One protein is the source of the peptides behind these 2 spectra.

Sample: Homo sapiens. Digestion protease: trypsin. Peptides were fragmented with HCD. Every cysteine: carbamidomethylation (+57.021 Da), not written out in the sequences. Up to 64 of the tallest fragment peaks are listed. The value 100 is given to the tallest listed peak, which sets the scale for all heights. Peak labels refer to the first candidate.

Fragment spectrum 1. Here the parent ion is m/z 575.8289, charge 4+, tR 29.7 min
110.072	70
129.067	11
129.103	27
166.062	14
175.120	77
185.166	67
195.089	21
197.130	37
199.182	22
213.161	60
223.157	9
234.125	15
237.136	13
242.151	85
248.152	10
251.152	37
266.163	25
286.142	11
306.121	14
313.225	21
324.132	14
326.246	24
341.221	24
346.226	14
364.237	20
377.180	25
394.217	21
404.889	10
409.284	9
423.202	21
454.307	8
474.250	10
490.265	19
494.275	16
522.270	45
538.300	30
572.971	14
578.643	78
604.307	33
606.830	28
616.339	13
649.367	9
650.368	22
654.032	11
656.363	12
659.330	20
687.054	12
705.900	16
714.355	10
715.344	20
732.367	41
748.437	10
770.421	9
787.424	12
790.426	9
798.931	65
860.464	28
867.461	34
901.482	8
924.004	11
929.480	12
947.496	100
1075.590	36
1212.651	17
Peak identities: {"y1+": 175.12, "y3+": 377.18, "y4+": 490.27, "y5+": 604.31, "y6+": 732.37, "y7+": 860.46, "y8+": 947.50, "y8++": 474.25, "y9+": 1075.59, "y9++": 538.30, "y10+": 1212.65, "y10++": 606.83, "y10+++": 404.89, "y11++": 656.36, "y12++": 705.90, "y13++": 770.42, "y14++": 798.93, "y15++": 867.46, "y15+++": 578.64, "y16++": 924.00, "y16+++": 616.34, "y17+++": 654.03, "y18+++": 687.05, "y20+++": 748.44, "b2+": 129.07, "b3+": 242.15, "b4+": 341.22, "b5+": 454.31, "y6-H2O+": 714.36, "y6-NH3+": 715.34, "y8-H2O+": 929.48, "a4+": 313.23, "internal LV-CO": 185.17, "internal HG": 195.09, "internal LV": 213.16, "internal IH-CO": 223.16, "internal VH": 237.14, "internal IH": 251.15, "internal HK": 266.16, "internal GEV": 286.14, "internal HGE-H2O": 306.12, "internal HGE": 324.13, "internal LVL": 326.25, "internal LIH": 364.24, "internal HGEV": 423.20, "immonium H": 110.07}
Assignment: GALVLIHGEVVHKSKQNLSDR
Chance of being right: 99%

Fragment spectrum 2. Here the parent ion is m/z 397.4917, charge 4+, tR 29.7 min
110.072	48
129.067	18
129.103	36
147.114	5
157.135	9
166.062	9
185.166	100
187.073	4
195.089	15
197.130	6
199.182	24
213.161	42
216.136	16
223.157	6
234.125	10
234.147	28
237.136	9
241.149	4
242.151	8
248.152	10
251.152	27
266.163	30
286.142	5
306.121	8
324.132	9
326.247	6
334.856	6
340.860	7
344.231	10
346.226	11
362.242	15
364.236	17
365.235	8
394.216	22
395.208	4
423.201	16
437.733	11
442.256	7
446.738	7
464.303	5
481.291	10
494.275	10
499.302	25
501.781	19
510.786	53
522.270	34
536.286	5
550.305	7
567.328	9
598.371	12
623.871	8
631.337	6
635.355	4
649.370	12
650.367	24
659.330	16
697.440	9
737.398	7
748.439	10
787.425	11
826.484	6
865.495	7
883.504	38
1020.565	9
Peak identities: {"y1+": 147.11, "y2+": 234.15, "y3+": 362.24, "y4+": 499.30, "y5+": 598.37, "y6+": 697.44, "y7+": 826.48, "y8+": 883.50, "y8++": 442.26, "y9+": 1020.57, "y9++": 510.79, "y9+++": 340.86, "y10++": 567.33, "y11++": 623.87, "b2+": 129.07, "b3+": 242.15, "y1-H2O+": 129.10, "y2-H2O+": 216.14, "y3-H2O+": 344.23, "y4-H2O+": 481.29, "y4-H2O++": 241.15, "y8-H2O+": 865.50, "y9-H2O++": 501.78, "internal GEV": 286.14, "internal HGE-H2O": 306.12, "internal HGE": 324.13, "internal LVL": 326.25, "internal LIH": 364.24, "internal VHK": 365.24, "internal HGEV": 423.20, "internal VVHK": 464.30, "immonium H": 110.07}
Assignment: GALVLIHGEVVHKSK
Chance of being right: 99%

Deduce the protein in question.
Phytanoyl-CoA dioxygenase domain-containing protein 1 (PHYHD1, Q5SRE7).

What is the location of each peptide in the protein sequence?
GALVLIHGEVVHKSK (235-249), GALVLIHGEVVHKSKQNLSDR (235-255).

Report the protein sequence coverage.
Residues covered: 21; residues in the protein: 291; coverage: 7%.